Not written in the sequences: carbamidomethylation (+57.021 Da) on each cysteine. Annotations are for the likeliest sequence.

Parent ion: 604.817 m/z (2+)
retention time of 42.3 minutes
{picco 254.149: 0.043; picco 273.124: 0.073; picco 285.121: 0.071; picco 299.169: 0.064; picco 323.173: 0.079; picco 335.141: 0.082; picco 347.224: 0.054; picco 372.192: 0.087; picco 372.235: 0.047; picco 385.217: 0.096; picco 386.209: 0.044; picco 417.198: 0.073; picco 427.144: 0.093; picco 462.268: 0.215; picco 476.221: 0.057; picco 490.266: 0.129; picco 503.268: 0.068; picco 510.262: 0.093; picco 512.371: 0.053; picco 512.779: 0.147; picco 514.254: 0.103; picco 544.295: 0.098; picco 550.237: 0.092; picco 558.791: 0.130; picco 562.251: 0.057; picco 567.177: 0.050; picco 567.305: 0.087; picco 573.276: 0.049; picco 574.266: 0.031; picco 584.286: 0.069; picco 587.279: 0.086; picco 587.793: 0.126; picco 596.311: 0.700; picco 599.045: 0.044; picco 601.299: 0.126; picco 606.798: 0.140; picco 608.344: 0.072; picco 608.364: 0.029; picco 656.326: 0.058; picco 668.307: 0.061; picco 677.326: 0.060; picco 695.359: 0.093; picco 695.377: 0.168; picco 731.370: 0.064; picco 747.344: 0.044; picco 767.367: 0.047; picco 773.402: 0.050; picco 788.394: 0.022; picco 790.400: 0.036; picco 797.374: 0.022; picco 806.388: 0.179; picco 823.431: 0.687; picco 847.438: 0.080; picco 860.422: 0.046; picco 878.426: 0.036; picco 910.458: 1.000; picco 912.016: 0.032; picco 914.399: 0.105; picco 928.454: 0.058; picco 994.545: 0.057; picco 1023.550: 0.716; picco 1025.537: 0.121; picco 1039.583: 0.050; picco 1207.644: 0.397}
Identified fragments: 347.224 (y3 +LSK) | 608.344 (y5 +FN) | 695.377 (y6 +S) | 823.431 (y7 +Q) | 910.458 (y8 +S) | 1023.550 (y9 +L) | 299.169 (b3 +GQL) | 386.209 (b4 +S) | 514.254 (b5 +Q) | 601.299 (b6 +S) | 503.268 (y9-H2O++) | 567.305 (y10-H2O++) | 596.311 (precursor-NH3++)
Match: GQLSQSFNLSK (99%)
Elemental formula: C52H85N15O18 | Calculated monoisotopic mass: 1207.6197 Da | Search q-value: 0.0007 | Specificity: one end was not made by the enzyme | Residues whose order the peaks leave open: G1-Q2, F7-N8, L9-K11

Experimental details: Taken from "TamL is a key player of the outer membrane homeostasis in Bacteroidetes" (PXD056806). This sample is of Flavobacterium johnsoniae origin. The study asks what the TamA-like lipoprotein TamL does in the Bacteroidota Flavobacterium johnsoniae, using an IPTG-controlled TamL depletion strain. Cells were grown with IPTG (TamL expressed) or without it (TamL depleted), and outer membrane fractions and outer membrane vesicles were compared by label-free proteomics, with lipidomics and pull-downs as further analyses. Recorded for this sample: medium: CYE medium. Digest: trypsin. Instrument of acquisition: timsTOF Pro.